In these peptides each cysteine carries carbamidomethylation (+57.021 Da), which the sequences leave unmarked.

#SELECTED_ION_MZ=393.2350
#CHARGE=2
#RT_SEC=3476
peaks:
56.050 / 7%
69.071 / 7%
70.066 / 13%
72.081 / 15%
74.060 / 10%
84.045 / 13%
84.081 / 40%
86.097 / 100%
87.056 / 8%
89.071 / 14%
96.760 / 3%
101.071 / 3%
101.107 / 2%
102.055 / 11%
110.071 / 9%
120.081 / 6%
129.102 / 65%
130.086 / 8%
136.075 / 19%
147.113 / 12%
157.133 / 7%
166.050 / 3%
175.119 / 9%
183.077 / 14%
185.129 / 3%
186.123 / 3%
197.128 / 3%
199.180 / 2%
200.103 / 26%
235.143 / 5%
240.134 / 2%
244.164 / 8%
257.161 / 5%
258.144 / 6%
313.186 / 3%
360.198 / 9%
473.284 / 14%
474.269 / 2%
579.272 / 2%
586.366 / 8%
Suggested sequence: AQILAGGR
Assignment confidence: 99%
Modified residues: none | Formula: C33H60N12O10 | Theoretical neutral mass: 784.4555 Da | Mass error: -0.1 ppm | Explained intensity: 40% | Bond coverage: 4 of 7 | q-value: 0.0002 | Protein match: Succinate--CoA ligase [GDP-forming] subunit beta, mitochondrial (TRIADDRAFT_55336, B3RUL6) | Location: 80-87
Matched peaks: [(175.119, "y1"), (360.198, "y4"), (473.284, "y5"), (586.366, "y6"), (200.103, "b2"), (313.186, "b3"), (183.077, "b2-NH3"), (84.045, "Q-NH3 immonium"), (86.097, "L/I immonium"), (101.071, "Q immonium")]

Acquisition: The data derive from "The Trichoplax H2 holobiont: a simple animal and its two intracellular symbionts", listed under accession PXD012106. The sample originates from Trichoplax sp. H2. Proteolytic enzyme: trypsin. Instrument: Q Exactive; fragmentation: HCD.